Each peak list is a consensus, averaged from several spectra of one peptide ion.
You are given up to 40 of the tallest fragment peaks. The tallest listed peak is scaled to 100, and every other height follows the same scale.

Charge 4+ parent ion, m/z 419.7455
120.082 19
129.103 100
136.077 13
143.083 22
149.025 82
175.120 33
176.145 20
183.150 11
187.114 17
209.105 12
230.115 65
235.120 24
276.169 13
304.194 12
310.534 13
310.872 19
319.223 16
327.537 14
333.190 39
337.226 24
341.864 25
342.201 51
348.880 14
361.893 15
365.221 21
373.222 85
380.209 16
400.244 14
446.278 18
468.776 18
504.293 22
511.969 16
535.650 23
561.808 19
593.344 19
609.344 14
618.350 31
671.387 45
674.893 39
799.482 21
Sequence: AAGKLLDAHKGQLPTR
Reliability: secure
Runners-up: none close
Mods: none; Calculated monoisotopic mass: 1674.9529 Da; Share of listed intensity explained: 44%; Bond coverage: 12 of 15; Species: Escherichia coli; Order not fixed by the main ion series: G3-K4, G11-L13
Fragment assignments: {"175.120": "y1 +R", "276.169": "y2 +T", "373.222": "y3 +P", "187.114": "y3^2", "671.387": "y6 +GQL", "799.482": "y7 +K", "400.244": "y7^2", "468.776": "y8^2 +H", "504.293": "y9^2 +A", "561.808": "y10^2 +D", "618.350": "y11^2 +L", "674.893": "y12^2 +L", "511.969": "y14^3 +GK", "535.650": "y15^3 +A", "143.083": "b2 +AA", "609.344": "y11-H2O^2", "342.201": "LLD internal"}

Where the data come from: Organism: Escherichia coli. The fragmentation method was HCD.